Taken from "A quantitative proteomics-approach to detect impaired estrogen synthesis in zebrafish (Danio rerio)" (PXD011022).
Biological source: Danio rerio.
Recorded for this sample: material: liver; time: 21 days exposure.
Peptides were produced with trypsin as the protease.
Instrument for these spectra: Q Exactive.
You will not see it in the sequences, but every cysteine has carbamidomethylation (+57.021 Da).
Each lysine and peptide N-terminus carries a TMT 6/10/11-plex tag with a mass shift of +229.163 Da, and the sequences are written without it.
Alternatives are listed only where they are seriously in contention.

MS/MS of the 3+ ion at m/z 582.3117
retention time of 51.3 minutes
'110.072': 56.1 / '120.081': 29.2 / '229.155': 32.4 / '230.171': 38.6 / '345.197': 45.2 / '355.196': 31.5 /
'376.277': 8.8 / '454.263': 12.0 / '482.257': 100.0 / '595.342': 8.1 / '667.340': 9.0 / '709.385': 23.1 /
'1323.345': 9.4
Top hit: DHINLPGFAGQHPL
ID confidence: 0.85
Lower-ranked matches: none
Modifications: only the fixed ones; Formula: C77[13C]4H122N21[15N]O21; Matched intensity: 93%; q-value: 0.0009; Species: Danio rerio; Precursor neutral mass: 1743.913 Da; Specificity: one end was not made by the enzyme; Order taken from the database: L5-H12, P13-L14
Identified fragments:
'110.072': 56.1 [immonium H] / '120.081': 29.2 [immonium F] / '229.155': 32.4 [y2] / '230.171': 38.6 [tag ion] / '345.197': 45.2 [b1] / '355.196': 31.5 [b4++] /
'376.277': 8.8 [unknown] / '454.263': 12.0 [a2] / '482.257': 100.0 [b2] / '595.342': 8.1 [b3] / '667.340': 9.0 [unknown] / '709.385': 23.1 [b4] /
'1323.345': 9.4 [unknown]